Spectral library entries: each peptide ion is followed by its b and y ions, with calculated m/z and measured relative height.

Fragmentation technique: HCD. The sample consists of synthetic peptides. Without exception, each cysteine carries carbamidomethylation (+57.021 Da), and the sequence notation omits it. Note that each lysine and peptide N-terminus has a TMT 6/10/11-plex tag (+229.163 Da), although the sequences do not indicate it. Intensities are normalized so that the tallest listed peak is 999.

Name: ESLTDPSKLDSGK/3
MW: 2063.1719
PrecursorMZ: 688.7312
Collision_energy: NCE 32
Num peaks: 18
359.213 40 b1
433.297 10 y2
446.245 20 b2
520.329 110 y3
553.353 20 y6^2
559.329 20 b3
635.356 30 y4
645.395 999 y8^2
658.877 40 b8^2
660.377 20 b4
702.909 20 y9^2
715.419 30 b9^2
748.440 20 y5
753.432 20 y10^2
772.932 120 b10^2
775.404 420 b5
809.974 10 y11^2
853.490 40 y12^2

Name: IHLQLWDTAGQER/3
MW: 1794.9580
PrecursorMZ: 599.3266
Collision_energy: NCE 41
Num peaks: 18
175.119 190 y1
240.660 170 b2^2
297.202 80 b3^2
304.162 30 y2
343.254 390 b1
361.232 310 b4^2
417.774 20 b5^2
432.220 20 y3
480.313 999 b2
489.242 120 y4
560.279 130 y5
593.397 390 b3
661.326 370 y6
721.456 150 b4
776.353 260 y7
834.540 30 b5
962.433 150 y8
1075.517 60 y9

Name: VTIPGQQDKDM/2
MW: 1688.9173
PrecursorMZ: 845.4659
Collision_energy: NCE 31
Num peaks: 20
329.239 460 b1
430.286 719 b2
543.370 999 b3
574.284 170 y8^2
622.343 420 y3
630.826 30 y9^2
640.423 10 b4
697.445 30 b5
713.427 80 b9^2
737.370 70 y4
770.940 470 b10^2
825.503 40 b6
865.429 50 y5
953.562 20 b7
993.487 30 y6
1050.509 50 y7
1068.589 120 b8
1147.562 789 y8
1260.646 50 y9
1361.693 110 y10